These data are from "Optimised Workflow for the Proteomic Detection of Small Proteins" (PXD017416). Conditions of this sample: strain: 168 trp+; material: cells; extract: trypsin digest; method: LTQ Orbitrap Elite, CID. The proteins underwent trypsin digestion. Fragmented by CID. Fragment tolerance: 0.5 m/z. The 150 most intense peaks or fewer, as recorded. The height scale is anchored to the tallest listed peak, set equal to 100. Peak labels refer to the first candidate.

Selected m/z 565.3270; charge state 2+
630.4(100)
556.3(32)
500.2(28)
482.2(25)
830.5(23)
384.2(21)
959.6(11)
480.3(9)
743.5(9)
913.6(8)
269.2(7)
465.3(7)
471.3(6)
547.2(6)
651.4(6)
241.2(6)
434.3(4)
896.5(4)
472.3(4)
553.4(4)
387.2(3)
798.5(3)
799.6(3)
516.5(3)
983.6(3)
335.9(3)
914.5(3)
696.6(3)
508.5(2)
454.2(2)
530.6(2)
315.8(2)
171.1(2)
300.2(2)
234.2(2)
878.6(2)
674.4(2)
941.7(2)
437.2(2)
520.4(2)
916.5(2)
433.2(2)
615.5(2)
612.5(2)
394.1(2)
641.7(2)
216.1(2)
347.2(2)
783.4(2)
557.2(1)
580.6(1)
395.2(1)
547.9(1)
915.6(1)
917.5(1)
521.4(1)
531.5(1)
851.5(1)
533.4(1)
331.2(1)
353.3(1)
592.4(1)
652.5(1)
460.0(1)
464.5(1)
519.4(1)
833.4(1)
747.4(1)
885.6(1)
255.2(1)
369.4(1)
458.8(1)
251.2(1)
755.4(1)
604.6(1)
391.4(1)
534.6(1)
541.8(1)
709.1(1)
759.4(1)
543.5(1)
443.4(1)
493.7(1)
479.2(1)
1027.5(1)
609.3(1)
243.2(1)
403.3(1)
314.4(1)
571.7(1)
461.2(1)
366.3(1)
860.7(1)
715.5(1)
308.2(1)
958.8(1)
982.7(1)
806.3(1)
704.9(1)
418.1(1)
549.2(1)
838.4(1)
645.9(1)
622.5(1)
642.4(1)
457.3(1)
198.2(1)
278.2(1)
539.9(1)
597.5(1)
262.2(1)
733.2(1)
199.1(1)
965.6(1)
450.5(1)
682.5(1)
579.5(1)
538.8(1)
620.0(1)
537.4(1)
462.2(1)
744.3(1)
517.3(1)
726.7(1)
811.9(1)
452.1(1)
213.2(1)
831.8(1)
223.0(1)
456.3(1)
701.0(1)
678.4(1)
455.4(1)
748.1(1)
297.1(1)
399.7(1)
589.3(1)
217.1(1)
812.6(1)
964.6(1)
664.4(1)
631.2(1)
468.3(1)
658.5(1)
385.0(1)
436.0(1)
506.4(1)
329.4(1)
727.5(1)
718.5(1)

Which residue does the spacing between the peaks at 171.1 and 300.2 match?
Between the peaks lies a gap of 129.1, matching glutamate (E), for which the residue mass is 129.0.

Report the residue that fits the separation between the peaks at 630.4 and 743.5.
Subtraction gives 113.1, which matches the residue mass of leucine or isoleucine (L/I) (113.1).

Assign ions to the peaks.
b2 171.1 | y2 234.2 | b3 300.2 | y6++ 315.8 | b4 387.2 | y4 434.3 | y9-H2O++ 471.3 | y9++ 480.3 | b5-H2O 482.2 | b5 500.2 | precursor-H2O++ 556.3 | y6 630.4 | y6 isotope 631.2 | b7 696.6 | y7 743.5 | y8 830.5 | b9-H2O 878.6 | b9 896.5 | y9 959.6 | b10 983.6

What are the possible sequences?
GLESLPVSLSK
Confidence in the match: 0.99
Runners-up: none found

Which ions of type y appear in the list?
y2, y4, y6, y7, y8 and y9.